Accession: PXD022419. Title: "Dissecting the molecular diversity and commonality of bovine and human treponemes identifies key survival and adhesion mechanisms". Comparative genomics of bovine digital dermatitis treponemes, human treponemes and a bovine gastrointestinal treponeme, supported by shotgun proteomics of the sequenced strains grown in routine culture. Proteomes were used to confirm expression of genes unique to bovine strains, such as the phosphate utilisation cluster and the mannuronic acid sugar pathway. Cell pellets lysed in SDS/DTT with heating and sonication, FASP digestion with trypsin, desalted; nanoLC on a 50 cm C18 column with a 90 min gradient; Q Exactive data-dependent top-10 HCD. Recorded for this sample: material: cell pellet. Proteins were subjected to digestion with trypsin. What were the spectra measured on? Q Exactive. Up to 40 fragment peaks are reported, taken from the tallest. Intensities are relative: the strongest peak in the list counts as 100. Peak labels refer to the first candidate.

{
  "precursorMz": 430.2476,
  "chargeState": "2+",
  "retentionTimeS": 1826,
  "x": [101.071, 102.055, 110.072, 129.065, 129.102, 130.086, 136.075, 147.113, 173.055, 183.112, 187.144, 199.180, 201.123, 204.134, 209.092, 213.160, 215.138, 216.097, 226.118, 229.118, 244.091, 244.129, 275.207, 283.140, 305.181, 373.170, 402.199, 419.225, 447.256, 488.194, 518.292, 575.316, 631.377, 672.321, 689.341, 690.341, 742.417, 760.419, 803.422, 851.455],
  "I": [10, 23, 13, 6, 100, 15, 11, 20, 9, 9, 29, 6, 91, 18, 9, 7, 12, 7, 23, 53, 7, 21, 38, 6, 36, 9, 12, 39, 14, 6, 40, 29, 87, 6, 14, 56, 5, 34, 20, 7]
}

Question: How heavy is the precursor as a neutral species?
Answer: Mass (neutral) 858.481 Da, computed as (m/z − 1.00728) × 2.

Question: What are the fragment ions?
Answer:
| m/z | ion |
|---|---|
| 129.102 | y1-H2O |
| 201.123 | a2 |
| 631.377 | y6 |
| 229.118 | b2 |
| 518.292 | y5 |
| 419.225 | y4 |
| 305.181 | y3 |
| 760.419 | y7 |
| 102.055 | immonium E |
| 147.113 | y1 |
| 204.134 | y2 |
| 130.086 | y1-NH3 |
| 402.199 | y4-NH3 |
| 213.160 | internal LV |
| 216.097 | internal NT |

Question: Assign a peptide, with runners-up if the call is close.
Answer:
- VELVNTGK (prob. 99%)

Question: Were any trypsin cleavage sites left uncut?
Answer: It has none.

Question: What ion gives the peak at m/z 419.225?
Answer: At m/z 419.225: y4, corresponding to the last 4 residues (NTGK), charge 1+.